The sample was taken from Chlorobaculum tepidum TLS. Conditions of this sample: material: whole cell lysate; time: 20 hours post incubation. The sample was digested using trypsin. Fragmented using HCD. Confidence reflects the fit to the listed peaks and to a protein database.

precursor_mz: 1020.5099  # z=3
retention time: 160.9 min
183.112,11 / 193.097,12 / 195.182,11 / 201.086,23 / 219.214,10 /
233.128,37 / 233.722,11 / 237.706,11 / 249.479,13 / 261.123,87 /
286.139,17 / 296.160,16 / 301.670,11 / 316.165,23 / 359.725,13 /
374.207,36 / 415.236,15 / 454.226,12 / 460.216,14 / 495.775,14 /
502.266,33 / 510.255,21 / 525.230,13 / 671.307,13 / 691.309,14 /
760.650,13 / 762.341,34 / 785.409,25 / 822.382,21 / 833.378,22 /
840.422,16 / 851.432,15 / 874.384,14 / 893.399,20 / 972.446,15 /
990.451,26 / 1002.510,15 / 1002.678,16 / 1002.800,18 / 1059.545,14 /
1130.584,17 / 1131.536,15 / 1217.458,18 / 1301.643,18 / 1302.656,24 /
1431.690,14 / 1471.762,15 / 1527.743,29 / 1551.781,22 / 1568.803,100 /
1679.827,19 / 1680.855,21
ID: EALGDGYGQVPYIQPGLGLANLAHDAYEK
Match confidence: very likely, 90%
Theoretical neutral mass: 3058.5036 Da
Precursor mass error: +1.4 ppm
Share of listed intensity explained: 45%
Bond coverage: 9 of 28
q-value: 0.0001
Protein: Oxidoreductase, short-chain dehydrogenase/reductase family (CT1774, Q8KBL2)
Position in protein: 167-195
Organism: Chlorobaculum tepidum
Precursor neutral mass: 3058.508 Da
Residues whose order the peaks leave open: E1-A2, L3-V10, P11-Q14, G16-L17, G18-L19, A20-L22, H24-D25, A26-K29
Assignments:
* 510.255 = y4
* 762.341 = y6
* 833.378 = y7
* 1131.536 = y10
* 1301.643 = y12
* 1471.762 = y14
* 1568.803 = y15
* 201.086 = b2
* 990.451 = b10
* 1551.781 = y15-NH3
* 1679.827 = y16-NH3
* 840.422 = y16-NH3²⁺
* 296.160 = b3-H2O
* 525.230 = b6-H2O
* 972.446 = b10-H2O
* 286.139 = int. LGD
* 374.207 = int. PYI
* 502.266 = int. PYIQ
* 1302.656 = y12 iso1